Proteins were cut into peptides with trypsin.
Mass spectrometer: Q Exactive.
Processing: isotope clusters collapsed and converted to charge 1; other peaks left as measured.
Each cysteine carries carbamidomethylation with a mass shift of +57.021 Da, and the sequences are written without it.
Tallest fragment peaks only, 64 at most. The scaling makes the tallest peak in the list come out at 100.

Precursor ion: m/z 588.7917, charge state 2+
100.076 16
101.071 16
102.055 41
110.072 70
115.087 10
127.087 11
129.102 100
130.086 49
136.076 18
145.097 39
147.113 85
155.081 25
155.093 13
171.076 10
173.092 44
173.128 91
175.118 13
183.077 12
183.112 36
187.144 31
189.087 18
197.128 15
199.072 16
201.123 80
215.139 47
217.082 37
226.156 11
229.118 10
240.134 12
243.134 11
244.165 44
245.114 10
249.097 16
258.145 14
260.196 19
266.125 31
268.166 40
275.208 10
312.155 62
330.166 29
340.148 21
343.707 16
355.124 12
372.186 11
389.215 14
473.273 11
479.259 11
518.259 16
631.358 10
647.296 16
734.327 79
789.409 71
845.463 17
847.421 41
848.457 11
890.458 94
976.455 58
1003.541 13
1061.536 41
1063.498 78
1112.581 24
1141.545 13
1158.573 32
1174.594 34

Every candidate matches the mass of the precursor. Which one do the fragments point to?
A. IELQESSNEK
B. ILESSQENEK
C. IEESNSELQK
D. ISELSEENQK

D, which is ISELSEENQK.

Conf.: 0.99
Peak identities:
y1: 147.113
y3: 389.215
y4: 518.259
y5: 647.296
y6: 734.327
y7: 847.421
y8: 976.455
y9: 1063.498
b2: 201.123
b3: 330.166
y1-H2O: 129.102
y1-NH3: 130.086
y2-NH3: 258.145
y3-NH3: 372.186
b2-H2O: 183.112
b3-H2O: 312.155
a2: 173.128
Q immonium: 101.071
E immonium: 102.055